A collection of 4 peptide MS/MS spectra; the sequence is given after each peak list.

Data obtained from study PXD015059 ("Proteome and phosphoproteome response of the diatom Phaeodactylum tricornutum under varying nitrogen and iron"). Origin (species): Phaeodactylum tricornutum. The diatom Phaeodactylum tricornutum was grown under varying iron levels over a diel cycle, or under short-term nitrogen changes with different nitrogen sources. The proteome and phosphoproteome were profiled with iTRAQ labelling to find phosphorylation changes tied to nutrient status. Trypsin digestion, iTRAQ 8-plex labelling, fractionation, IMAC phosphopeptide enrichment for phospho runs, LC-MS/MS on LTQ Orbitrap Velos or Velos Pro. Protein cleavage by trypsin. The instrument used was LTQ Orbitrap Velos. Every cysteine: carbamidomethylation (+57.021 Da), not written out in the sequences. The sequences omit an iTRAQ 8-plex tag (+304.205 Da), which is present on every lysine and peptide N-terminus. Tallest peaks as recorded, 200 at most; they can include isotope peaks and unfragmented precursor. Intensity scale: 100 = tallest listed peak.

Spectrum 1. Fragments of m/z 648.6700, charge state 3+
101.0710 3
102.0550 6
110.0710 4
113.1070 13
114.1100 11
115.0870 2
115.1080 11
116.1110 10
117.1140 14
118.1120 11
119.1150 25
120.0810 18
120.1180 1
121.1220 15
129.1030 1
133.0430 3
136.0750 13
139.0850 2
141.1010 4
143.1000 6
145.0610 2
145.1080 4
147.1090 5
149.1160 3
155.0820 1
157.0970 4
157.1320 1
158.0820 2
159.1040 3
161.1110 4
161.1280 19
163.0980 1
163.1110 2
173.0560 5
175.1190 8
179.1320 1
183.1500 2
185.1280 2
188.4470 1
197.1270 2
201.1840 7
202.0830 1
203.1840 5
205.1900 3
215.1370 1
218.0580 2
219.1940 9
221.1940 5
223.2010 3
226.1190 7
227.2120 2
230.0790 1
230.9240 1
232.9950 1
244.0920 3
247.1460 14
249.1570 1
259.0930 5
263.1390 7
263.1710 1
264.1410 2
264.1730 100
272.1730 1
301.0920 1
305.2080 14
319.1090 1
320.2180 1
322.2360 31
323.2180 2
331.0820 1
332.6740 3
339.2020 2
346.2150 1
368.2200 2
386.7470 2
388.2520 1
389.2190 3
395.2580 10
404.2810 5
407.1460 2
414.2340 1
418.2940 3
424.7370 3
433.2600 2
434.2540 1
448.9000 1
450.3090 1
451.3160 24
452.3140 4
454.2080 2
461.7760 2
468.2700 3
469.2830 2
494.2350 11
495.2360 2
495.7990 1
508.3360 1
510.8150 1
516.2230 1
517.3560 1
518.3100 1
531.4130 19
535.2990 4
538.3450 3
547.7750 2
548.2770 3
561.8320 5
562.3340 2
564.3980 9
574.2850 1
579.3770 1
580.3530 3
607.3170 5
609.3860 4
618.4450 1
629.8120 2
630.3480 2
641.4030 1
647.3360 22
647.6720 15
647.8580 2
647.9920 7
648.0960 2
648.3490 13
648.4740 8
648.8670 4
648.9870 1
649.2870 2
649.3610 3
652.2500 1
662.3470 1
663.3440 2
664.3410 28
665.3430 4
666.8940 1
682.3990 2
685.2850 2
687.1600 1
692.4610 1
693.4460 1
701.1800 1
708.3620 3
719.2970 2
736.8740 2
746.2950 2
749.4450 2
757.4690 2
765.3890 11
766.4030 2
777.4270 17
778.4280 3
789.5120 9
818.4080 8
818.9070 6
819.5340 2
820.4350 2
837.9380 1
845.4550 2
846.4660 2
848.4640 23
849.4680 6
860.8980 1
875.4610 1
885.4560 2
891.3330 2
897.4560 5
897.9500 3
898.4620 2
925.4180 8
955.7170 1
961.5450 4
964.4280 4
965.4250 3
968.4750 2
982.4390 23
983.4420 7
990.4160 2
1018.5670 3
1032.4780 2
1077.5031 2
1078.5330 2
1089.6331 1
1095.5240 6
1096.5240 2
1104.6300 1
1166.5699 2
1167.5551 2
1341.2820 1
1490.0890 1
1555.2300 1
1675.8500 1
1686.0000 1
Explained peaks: 175.1190 is y1 | 494.2350 is y4 | 607.3170 is y5 | 708.3620 is y6 | 765.3890 is y7 | 925.4180 is y8 | 982.4390 is y9 | 1095.5240 is y10 | 1166.5699 is y11 | 535.2990 is b2 | 664.3410 is b3 | 777.4270 is b4 | 848.4640 is b5 | 961.5450 is b6 | 1018.5670 is b7 | 454.2080 is y8-H2O^2 | 964.4280 is y9-H2O | 1077.5031 is y10-H2O | 319.1090 is internal CGT | 102.0550 is imm(E) | 133.0430 is imm(C(cam)) | 113.1070 is reporter | 114.1100 is reporter | 115.1080 is reporter | 116.1110 is reporter | 117.1140 is reporter | 118.1120 is reporter | 119.1150 is reporter | 120.1180 is reporter | 121.1220 is reporter | 495.2360 is y4 isotope | 665.3430 is b3 isotope | 778.4280 is b4 isotope | 849.4680 is b5 isotope | 965.4250 is y9-H2O isotope | 983.4420 is y9 isotope | 1096.5240 is y10 isotope
Peptide matches: {"TEEIALGCGTIGFDR via the M+1 peak": 0.99}
Backbone bonds with an ion: 11 of 14 | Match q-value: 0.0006

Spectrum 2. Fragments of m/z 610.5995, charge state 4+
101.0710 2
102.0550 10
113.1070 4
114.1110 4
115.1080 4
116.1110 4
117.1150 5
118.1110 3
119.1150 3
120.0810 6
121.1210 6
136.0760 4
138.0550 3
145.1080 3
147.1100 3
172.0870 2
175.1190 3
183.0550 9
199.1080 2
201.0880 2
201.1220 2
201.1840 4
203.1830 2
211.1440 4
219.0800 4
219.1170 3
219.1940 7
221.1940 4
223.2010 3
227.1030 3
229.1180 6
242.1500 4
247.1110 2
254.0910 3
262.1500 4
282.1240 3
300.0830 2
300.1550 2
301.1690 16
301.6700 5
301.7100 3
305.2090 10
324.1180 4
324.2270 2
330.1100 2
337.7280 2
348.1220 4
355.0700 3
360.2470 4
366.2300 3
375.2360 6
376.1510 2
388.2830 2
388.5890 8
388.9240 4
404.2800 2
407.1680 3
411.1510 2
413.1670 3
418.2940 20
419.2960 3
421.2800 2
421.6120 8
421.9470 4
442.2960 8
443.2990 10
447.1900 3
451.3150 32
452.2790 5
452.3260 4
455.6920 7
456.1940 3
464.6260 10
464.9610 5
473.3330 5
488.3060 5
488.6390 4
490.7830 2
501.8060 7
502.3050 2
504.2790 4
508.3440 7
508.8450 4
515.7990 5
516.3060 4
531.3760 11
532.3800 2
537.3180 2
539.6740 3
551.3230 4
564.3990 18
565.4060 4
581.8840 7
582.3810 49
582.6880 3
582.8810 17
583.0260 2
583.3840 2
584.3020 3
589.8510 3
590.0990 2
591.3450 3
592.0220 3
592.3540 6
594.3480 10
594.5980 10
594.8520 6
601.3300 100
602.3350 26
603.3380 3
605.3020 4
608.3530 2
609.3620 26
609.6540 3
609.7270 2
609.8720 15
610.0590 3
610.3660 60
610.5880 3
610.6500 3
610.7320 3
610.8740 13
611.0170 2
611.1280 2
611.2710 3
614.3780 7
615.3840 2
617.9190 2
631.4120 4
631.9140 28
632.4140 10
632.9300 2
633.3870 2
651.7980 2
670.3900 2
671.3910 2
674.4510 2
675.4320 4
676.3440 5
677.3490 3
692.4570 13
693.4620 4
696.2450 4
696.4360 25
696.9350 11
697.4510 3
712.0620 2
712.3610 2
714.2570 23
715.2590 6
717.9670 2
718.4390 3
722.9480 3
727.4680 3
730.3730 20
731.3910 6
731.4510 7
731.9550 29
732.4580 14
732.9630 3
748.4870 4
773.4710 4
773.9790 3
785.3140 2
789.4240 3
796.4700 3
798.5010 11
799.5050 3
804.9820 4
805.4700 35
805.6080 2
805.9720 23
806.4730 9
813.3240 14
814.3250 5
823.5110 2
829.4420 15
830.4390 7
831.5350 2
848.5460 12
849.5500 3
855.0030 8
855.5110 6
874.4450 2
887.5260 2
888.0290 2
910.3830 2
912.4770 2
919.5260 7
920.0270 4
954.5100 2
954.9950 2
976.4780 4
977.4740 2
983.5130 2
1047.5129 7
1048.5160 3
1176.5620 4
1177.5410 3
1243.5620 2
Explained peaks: 175.1190 is y1 | 262.1500 is y2 | 375.2360 is y3 | 504.2790 is y4 | 601.3300 is y5 | 301.1690 is y5^2 | 730.3730 is y6 | 829.4420 is y7 | 976.4780 is y8 | 1047.5129 is y9 | 1176.5620 is y10 | 954.5100 is y14^2 | 418.2940 is b1 | 531.3760 is b2 | 731.4510 is b4 | 582.3810 is b5^2 | 631.9140 is b6^2 | 696.4360 is b7^2 | 731.9550 is b8^2 | 805.4700 is b9^2 | 855.0030 is b10^2 | 919.5260 is b11^2 | 584.3020 is y5-NH3 | 712.3610 is y6-H2O | 912.4770 is y8-CH4SO | 983.5130 is y9-CH4SO | 722.9480 is b8-H2O^2 | 796.4700 is b9-H2O^2 | 594.3480 is prec-CH4SO^4 | 199.1080 is internal EP-CO | 201.0880 is internal AE | 201.1220 is internal IS | 219.0800 is internal AM[Oxidation] | 219.1170 is internal M[Oxidation]V-CO | 227.1030 is internal EP | 229.1180 is internal VE | 247.1110 is internal M[Oxidation]V | 300.1550 is internal VEA | 330.1100 is internal EAM[Oxidation]-H2O | 348.1220 is internal EAM[Oxidation] | 376.1510 is internal M[Oxidation]VE | 447.1900 is internal VEAM[Oxidation] | 633.3870 is internal AEK | 732.4580 is internal AEKV | 102.0550 is imm(E) | 305.2090 is whole tag | 113.1070 is reporter | 114.1110 is reporter | 115.1080 is reporter | 116.1110 is reporter | 117.1150 is reporter | 118.1110 is reporter | 119.1150 is reporter | 121.1210 is reporter | 301.6700 is y5^2 isotope | 419.2960 is b1 isotope | 532.3800 is b2 isotope | 582.8810 is b5^2 isotope | 583.3840 is b5^2 2nd isotope | 594.5980 is prec-CH4SO^4 isotope | 594.8520 is prec-CH4SO^4 2nd isotope | 602.3350 is y5 isotope | 603.3380 is y5 2nd isotope | 632.4140 is b6^2 isotope | 696.9350 is b7^2 isotope | 805.9720 is b9^2 isotope | 806.4730 is b9^2 2nd isotope | 830.4390 is y7 isotope | 855.5110 is b10^2 isotope | 920.0270 is b11^2 isotope | 977.4740 is y8 isotope | 1048.5160 is y9 isotope
Peptide matches: {"IIAEKVEAM[Oxidation]VEPEISR via the M+1 peak": 0.99}
Backbone bonds with an ion: 14 of 15 | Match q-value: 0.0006

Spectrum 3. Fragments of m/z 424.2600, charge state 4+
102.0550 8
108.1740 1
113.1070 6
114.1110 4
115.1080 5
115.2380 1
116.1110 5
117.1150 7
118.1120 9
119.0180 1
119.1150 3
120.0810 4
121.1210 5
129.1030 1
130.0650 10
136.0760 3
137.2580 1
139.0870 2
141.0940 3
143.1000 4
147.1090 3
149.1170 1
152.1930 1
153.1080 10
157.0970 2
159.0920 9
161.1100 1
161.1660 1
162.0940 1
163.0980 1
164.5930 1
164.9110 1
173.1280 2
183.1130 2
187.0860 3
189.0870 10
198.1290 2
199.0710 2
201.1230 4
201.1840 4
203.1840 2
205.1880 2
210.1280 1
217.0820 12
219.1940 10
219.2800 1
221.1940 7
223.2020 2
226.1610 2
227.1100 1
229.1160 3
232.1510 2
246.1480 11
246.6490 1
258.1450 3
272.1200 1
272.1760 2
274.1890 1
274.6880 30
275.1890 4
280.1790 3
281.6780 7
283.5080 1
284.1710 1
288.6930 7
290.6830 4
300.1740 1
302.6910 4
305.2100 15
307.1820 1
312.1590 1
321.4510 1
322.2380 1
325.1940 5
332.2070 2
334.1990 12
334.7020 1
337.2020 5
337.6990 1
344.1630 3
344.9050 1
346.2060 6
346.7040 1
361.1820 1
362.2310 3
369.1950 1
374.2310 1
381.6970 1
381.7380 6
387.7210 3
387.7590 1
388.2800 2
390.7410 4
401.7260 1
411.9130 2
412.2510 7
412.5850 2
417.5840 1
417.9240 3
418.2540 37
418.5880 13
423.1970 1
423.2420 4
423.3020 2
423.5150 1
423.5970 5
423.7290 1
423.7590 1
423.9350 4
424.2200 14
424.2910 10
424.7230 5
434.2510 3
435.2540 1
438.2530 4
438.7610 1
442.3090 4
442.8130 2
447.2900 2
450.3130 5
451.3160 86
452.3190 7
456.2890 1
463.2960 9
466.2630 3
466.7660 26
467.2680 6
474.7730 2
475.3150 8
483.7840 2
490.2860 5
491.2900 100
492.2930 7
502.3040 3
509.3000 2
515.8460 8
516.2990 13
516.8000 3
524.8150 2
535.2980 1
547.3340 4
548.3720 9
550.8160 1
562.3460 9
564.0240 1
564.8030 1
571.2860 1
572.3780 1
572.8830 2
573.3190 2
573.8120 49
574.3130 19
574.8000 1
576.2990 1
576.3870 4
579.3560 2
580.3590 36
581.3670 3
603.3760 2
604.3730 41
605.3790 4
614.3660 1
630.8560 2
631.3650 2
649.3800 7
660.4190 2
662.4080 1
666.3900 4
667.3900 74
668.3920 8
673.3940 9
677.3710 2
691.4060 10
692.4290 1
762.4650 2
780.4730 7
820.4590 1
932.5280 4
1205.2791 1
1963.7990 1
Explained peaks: 451.3160 is y1 | 226.1610 is y1^2 | 548.3720 is y2 | 274.6880 is y2^2 | 666.3900 is y10^2 | 362.2310 is b1 | 475.3150 is b2 | 562.3460 is b3 | 305.2100 is whole tag | 113.1070 is reporter | 114.1110 is reporter | 115.1080 is reporter | 116.1110 is reporter | 117.1150 is reporter | 118.1120 is reporter | 119.1150 is reporter | 121.1210 is reporter | 275.1890 is y2^2 isotope | 452.3190 is y1 isotope
Peptide matches: {"GISPNVSSVPK via the M+1 peak": 0.90}
Backbone bonds with an ion: 5 of 10 | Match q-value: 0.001

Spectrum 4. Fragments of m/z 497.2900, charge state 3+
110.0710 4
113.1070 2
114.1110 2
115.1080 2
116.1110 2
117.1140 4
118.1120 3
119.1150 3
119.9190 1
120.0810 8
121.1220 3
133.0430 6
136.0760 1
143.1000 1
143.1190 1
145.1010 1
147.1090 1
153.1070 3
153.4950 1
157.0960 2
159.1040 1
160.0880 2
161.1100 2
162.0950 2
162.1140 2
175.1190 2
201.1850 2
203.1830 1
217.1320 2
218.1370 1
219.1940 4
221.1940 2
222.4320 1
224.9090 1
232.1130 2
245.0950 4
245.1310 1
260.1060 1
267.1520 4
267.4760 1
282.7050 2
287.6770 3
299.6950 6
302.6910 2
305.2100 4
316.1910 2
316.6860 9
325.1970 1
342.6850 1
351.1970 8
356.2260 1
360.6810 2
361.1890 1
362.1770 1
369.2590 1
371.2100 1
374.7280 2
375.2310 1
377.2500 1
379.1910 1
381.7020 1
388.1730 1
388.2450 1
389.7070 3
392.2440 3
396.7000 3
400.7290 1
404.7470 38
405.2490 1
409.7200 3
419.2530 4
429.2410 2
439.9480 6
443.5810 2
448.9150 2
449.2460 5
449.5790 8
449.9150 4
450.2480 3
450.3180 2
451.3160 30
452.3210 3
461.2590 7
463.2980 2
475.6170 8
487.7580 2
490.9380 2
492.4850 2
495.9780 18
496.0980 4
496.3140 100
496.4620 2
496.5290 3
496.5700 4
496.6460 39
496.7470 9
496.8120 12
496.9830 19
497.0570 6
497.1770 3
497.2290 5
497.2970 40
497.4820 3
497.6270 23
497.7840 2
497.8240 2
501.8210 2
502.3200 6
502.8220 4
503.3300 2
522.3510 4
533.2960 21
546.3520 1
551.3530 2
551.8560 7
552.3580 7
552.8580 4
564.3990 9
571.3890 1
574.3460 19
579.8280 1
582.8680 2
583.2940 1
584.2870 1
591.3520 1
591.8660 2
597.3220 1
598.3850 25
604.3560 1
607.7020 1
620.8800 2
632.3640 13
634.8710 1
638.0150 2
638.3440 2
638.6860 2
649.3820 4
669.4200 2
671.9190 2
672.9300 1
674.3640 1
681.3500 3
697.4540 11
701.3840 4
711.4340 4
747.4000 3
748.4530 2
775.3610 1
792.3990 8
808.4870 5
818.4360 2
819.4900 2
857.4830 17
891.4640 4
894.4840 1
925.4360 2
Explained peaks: 451.3160 is y1 | 598.3850 is y2 | 299.6950 is y2^2 | 697.4540 is y3 | 857.4830 is y4 | 429.2410 is y4^2 | 419.2530 is b1 | 533.2960 is b2 | 632.3640 is b3 | 792.3990 is b4 | 891.4640 is b5 | 775.3610 is b4-NH3 | 133.0430 is imm(C(cam)) | 305.2100 is whole tag | 113.1070 is reporter | 114.1110 is reporter | 115.1080 is reporter | 116.1110 is reporter | 117.1140 is reporter | 118.1120 is reporter | 119.1150 is reporter | 121.1220 is reporter | 452.3210 is y1 isotope
Peptide matches: {"NNVCVFK via the M+1 peak": 0.99}
Backbone bonds with an ion: 6 of 6 | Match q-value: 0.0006